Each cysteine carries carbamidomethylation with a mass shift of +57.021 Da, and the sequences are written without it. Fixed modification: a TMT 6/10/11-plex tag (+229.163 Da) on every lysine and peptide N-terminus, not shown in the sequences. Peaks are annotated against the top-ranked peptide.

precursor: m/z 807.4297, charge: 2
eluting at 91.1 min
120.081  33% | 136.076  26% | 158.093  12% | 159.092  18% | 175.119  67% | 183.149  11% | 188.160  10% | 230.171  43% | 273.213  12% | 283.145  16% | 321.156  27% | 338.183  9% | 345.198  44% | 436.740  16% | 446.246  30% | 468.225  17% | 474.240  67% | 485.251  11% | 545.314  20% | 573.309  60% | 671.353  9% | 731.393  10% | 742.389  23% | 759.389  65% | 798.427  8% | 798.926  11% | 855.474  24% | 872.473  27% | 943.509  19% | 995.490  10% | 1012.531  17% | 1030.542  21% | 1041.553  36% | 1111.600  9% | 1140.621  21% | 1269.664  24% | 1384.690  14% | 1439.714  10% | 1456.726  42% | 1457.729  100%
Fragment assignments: imm F = 120.08, imm Y = 136.08, y_1-NH3 = 158.09, imm W = 159.09, y_1 = 175.12, cleaved tag = 230.17, y_2-NH3 = 321.16, y_2 = 338.18, b_1 = 345.20, a_2 = 446.25, y_3-NH3 = 468.23, b_2 = 474.24, y_3 = 485.25, a_3 = 545.31, b_3 = 573.31, y_5 = 671.35, a_4 = 731.39, y_6 = 742.39, b_4 = 759.39, precursor-H2O²⁺ = 798.43, precursor-H2O²⁺ iso1 = 798.93, y_7 = 855.47, b_5 = 872.47, b_6 = 943.51, b_7-H2O = 1012.53, b_7 = 1030.54, y_8 = 1041.55, b_8-H2O = 1111.60, y_9 = 1140.62, y_10 = 1269.66
Best candidate: DEVWIASVFYR
Certainty: near certain
Lower-ranked matches: nothing close
Modified residues: only the fixed ones
Chemical formula: C74[13C]4H113N16[15N]O20
Explained intensity: 77%
Backbone bonds with an ion: 10 of 10
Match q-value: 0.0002
Species: Synechococcus elongatus
Measured neutral mass: 1612.845 Da
Order taken from the database: none

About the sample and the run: The sample comes from Synechococcus elongatus PCC 7942 = FACHB-805. Conditions of this sample: strain: PCC 7942; time: dawn; extract: soluble supernatant fraction. The protease here was trypsin. MS instrument: Orbitrap Fusion Lumos | fragmentation: HCD.